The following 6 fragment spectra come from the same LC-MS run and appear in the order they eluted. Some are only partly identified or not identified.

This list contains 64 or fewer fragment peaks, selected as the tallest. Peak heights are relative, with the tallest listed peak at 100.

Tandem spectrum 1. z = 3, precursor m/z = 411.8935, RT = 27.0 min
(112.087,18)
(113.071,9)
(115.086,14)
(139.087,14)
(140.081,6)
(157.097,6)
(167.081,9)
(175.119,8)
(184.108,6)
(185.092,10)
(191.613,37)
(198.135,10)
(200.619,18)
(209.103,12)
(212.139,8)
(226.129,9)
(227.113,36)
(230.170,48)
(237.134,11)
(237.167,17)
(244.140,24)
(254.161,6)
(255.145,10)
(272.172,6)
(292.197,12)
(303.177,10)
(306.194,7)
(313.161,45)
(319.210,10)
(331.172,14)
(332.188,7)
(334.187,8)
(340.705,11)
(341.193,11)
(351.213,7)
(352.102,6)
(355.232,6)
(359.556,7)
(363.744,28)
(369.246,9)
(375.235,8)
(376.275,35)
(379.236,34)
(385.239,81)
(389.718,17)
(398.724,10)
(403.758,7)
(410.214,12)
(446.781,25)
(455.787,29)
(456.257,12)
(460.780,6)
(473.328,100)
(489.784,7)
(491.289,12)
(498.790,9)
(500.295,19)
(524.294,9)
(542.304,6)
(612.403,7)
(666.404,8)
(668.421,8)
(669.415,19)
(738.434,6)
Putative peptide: (+42.01)-AAS(+79.97)RK(+229.16)PPR, probability 0.50; alternatively something else, probability 0.50
Explained peaks:
m/z 112.087: imm R-NH3
m/z 157.097: a2
m/z 167.081: b2-H2O
m/z 175.119: y1
m/z 185.092: b2
m/z 230.170: intact tag
m/z 254.161: y2-H2O
m/z 255.145: y2-NH3
m/z 272.172: y2
m/z 351.213: y3-H2O
m/z 355.232: y4-NH3++
m/z 363.744: y4++
m/z 379.236: prec-H3PO4+++
m/z 410.214: b4-H3PO4

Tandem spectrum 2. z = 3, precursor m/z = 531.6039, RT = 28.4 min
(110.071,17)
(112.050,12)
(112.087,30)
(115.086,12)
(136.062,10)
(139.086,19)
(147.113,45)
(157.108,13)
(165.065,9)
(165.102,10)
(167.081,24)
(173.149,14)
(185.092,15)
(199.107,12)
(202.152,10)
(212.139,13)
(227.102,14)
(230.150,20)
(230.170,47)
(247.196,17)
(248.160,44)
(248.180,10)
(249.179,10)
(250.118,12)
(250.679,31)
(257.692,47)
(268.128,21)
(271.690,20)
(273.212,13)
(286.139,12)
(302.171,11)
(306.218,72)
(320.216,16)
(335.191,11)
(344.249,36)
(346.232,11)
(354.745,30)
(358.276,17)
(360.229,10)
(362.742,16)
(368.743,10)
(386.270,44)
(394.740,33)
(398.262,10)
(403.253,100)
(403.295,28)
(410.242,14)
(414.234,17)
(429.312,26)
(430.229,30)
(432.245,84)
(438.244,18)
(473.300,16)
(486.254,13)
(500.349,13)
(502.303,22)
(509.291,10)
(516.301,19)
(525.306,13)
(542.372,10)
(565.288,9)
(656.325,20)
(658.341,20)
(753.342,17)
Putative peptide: unidentified

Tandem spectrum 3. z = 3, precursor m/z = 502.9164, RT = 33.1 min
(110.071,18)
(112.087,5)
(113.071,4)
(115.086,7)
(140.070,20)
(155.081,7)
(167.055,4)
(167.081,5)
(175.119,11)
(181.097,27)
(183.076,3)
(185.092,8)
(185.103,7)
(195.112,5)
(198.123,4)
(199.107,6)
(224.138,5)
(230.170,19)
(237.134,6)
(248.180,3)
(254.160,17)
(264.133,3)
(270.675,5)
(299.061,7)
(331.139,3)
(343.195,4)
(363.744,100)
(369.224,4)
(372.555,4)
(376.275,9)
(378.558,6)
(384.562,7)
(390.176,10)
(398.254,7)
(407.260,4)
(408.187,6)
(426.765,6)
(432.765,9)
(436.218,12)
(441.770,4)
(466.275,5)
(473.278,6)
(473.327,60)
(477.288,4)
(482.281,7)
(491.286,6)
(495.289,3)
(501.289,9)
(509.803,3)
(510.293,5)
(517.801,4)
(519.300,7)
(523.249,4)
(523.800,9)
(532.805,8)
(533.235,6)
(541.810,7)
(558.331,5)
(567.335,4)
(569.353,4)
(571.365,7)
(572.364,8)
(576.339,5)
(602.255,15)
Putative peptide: unidentified

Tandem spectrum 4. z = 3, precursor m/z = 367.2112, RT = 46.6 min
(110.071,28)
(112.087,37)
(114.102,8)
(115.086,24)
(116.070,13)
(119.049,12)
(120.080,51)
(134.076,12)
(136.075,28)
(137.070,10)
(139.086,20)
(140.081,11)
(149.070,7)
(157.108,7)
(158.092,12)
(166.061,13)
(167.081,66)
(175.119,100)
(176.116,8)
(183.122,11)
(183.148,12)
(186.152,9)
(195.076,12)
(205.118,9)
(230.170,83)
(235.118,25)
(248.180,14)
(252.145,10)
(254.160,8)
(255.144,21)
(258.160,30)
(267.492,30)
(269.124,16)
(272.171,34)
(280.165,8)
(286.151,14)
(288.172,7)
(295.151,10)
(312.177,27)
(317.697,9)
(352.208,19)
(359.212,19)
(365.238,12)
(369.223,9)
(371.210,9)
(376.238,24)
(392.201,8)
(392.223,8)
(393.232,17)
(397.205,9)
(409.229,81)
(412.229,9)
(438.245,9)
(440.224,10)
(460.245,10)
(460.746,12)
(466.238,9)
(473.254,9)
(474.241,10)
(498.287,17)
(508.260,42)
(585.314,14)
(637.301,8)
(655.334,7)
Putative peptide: unknown

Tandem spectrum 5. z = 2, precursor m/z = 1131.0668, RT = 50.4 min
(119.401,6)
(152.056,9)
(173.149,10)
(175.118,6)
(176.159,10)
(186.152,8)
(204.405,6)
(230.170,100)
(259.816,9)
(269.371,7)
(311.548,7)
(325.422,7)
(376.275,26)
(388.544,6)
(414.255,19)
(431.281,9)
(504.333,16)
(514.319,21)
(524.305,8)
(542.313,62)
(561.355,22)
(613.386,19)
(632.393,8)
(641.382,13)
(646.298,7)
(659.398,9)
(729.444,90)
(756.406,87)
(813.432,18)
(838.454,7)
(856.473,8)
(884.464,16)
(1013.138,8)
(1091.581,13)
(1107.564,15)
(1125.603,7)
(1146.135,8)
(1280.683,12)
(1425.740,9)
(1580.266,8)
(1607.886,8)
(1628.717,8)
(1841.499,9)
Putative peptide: unknown

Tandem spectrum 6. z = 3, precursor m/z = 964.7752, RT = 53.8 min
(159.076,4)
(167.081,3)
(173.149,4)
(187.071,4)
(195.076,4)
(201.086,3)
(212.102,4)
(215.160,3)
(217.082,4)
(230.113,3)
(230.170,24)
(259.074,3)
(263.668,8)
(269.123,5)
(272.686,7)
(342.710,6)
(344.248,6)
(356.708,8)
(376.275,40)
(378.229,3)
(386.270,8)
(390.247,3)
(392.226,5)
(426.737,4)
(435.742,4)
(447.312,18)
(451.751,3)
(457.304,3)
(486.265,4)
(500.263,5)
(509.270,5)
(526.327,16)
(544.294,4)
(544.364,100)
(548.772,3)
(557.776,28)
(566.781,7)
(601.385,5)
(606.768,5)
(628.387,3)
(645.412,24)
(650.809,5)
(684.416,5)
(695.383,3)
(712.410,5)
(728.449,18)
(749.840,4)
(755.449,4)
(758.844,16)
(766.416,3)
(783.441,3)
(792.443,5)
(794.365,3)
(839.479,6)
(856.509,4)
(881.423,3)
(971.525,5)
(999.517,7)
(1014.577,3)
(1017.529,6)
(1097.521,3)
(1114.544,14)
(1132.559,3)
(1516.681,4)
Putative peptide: no reliable match

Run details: The specimen is from Homo sapiens. The protein sample was treated with trypsin for digestion. The peptides were measured on Q Exactive.